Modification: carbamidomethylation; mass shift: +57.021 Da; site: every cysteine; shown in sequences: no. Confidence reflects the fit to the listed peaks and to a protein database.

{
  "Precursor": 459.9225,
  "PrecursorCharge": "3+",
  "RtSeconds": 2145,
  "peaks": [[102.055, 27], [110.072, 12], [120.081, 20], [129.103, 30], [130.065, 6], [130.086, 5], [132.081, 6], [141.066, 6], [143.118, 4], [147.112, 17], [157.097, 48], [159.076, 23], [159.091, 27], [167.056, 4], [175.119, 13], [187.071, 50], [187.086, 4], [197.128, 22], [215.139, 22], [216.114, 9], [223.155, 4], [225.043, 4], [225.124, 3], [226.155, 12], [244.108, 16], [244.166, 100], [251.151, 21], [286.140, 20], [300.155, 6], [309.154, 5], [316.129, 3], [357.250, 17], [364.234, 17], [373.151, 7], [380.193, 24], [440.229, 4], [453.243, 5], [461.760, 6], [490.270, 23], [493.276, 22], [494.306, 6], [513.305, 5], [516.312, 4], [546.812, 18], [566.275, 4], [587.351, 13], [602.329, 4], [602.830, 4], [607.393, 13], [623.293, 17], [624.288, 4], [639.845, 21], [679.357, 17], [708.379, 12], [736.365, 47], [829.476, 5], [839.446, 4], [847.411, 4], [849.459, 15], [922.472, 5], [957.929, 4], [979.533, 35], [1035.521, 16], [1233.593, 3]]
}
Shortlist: {"VGELGWELHIPK": "99%"}
Modified residues: none | Chemical formula: C65H100N16O17 | Precursor mass error: +0.3 ppm | Share of listed intensity explained: 69% | Bond coverage: 10 of 11 | Protein: Sarcosine dehydrogenase, mitochondrial (SARDH, Q9UL12) | Measured neutral mass: 1376.746 Da | Order not shown by the fragments: W6-E7
Annotation:
* 147.112 = y1
* 244.166 = y2
* 357.250 = y3
* 494.306 = y4
* 607.393 = y5
* 461.760 = y7++
* 979.533 = y8
* 490.270 = y8++
* 546.812 = y9++
* 639.845 = y11++
* 157.097 = b2
* 286.140 = b3
* 130.086 = y1-NH3
* 226.155 = y2-H2O
* 453.243 = y7-NH3++
* 602.329 = y10-H2O++
* 129.103 = a2
* 159.076 = internal-GE-CO
* 187.071 = internal-GE
* 216.114 = internal-GW-CO
* 223.155 = internal-LH-CO
* 244.108 = internal-GW
* 251.151 = internal-LH
* 300.155 = internal-GEL
* 316.129 = internal-WE
* 364.234 = internal-LHI
* 373.151 = internal-GWE
* 380.193 = internal-ELH
* 493.276 = internal-ELHI
* 566.275 = internal-WELH
* 102.055 = imm. E
* 110.072 = imm. H
* 159.091 = imm. W
* 602.830 = y10-H2O++ 13C

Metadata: Derived from Homo sapiens. Recorded for this sample: run type: fraction series; strain: Hep3B; material: cells; health: hepatocellular carcinoma; method: Q Exactive, data-dependent LC-MS/MS; fraction: fraction 10. Which fragmentation method? HCD.